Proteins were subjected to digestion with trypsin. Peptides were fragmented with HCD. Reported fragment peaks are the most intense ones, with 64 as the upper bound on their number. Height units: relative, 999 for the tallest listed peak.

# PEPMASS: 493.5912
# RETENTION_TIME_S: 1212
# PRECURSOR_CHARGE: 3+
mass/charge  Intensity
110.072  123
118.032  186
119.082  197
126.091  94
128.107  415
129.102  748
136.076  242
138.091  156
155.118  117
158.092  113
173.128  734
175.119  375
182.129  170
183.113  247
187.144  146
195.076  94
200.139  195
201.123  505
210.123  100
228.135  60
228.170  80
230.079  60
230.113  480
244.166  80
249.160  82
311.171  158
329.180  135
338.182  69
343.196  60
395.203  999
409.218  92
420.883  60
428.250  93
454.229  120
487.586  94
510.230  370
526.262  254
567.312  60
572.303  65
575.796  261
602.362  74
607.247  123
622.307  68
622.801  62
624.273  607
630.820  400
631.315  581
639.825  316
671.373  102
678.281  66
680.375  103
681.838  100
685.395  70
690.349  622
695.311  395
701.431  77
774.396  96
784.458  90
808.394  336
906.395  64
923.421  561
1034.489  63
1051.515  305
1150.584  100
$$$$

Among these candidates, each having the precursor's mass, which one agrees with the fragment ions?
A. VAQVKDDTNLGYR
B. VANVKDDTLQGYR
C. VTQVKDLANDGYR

Candidate C, VTQVKDLANDGYR. Number of matched b and y ions: 4 for A, 4 for B and 19 for C.

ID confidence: near certain
Matched peaks: 136.08: Imm-Y; 158.09: y(1)-NH3; 173.13: a(2); 175.12: y(1); 183.11: b(2)-H2O; 200.14: int QV-CO; 201.12: b(2); 228.14: int QV; 228.17: int VK; 230.08: int ND; 230.11: int TQ; 311.17: b(3)-H2O; 329.18: b(3); 338.18: y(2); 343.20: int VKD; 395.20: y(3); 428.25: b(4); 487.59: parent-H2O+++; 510.23: y(4); 526.26: y(9)++; 575.80: y(10)++; 607.25: y(5)-NH3; 624.27: y(5); 630.82: y(11)-H2O++; 631.32: y(11)-NH3++; 639.83: y(11)++; 671.37: b(6); 678.28: y(6)-NH3; 681.84: y(12)-NH3++; 690.35: y(12)++; 695.31: y(6); 784.46: b(7); 808.39: y(7); 906.40: y(8)-NH3; 923.42: y(8); 1034.49: y(9)-NH3; 1051.52: y(9); 1150.58: y(10)